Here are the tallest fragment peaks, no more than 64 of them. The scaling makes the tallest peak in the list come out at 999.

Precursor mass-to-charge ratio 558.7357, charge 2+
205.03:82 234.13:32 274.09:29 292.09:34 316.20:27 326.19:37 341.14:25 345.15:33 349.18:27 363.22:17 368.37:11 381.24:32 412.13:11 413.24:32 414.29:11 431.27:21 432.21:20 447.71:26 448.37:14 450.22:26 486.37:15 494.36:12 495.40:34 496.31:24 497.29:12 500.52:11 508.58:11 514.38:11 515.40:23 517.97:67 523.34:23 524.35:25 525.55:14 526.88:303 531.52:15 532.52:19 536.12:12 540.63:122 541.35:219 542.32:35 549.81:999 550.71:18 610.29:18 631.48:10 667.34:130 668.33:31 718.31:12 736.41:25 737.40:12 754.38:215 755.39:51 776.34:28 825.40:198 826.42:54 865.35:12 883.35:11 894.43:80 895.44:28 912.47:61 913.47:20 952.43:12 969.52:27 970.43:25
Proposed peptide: M(ox)GSASGNDFSK
How sure: 0.99
Runners-up: none close
Elemental formula: C44H69N13O19S
Monoisotopic mass: 1115.4553 Da
Precursor mass error: +1.4 ppm
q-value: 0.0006
Organism: Butyrivibrio fibrisolvens
Identified fragments: 234.13: y2 | 381.24: y3 | 496.31: y4 | 667.34: y6 | 754.38: y7 | 825.40: y8 | 413.24: y8^2 | 912.47: y9 | 969.52: y10 | 205.03: b2 | 292.09: b3 | 450.22: b5 | 970.43: b10 | 894.43: y9-H2O | 274.09: b3-H2O | 345.15: b4-H2O | 549.81: parent-H2O^2 | 668.33: y6 iso1 | 755.39: y7 iso1 | 826.42: y8 iso1 | 913.47: y9 iso1

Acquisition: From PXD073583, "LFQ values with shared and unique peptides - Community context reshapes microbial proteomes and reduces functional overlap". Sample details: medium: YCFA medium. Digested with trypsin. Fragmentation technique: CID. The fragment scans are low resolution (about ±0.5 m/z).